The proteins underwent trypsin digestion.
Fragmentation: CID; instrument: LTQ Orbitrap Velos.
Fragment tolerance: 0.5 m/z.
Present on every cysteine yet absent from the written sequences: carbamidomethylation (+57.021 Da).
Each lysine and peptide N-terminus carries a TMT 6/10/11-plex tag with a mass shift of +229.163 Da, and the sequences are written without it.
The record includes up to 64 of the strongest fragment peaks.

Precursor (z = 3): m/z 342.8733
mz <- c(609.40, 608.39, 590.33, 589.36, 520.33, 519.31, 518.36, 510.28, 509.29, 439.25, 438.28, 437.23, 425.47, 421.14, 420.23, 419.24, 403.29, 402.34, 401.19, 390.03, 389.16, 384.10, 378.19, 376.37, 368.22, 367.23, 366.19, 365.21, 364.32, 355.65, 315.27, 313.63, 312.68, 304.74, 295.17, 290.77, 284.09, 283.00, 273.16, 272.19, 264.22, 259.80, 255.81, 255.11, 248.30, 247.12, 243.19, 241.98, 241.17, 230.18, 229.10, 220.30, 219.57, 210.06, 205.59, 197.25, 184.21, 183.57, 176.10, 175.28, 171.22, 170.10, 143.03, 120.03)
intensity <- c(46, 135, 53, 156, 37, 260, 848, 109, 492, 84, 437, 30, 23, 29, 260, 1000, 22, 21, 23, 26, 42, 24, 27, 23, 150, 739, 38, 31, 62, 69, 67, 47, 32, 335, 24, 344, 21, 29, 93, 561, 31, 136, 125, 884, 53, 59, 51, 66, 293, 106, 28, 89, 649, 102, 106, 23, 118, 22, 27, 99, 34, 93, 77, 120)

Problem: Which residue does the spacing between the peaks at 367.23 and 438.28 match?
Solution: The step is 71.05; alanine (A) has residue mass 71.04 and matches it.

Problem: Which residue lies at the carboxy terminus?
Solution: The residue is arginine (R).

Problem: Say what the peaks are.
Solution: F immonium 120.03, y1 175.28, b1 2+ 184.21, b2 2+ 219.57, y4 2+ 259.80, y2 272.19, y5 2+ 295.17, b4 2+ 304.74, b1 367.23, b1 isotope 368.22, y3 419.24, b2 438.28, b2 isotope 439.25, b3 509.29, b3 isotope 510.28, y4 518.36, y4 isotope 519.31, y5 589.36, y5 isotope 590.33, b4 608.39, b4 isotope 609.40

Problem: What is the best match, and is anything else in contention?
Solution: HAAVFPR - 99%

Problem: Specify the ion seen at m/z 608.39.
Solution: At m/z 608.39 the ion is b4, which denotes the first 4 residues (HAAV), charge 1+.

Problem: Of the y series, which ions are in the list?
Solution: y1, y2, y3, y4 and y5.

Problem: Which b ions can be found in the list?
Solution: b1, b2, b3 and b4.

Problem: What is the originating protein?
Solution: Uncharacterized protein (PECAL_1P05390, A0A8J2SB54), residues 210 to 216; number of other genes with the same peptide: 1.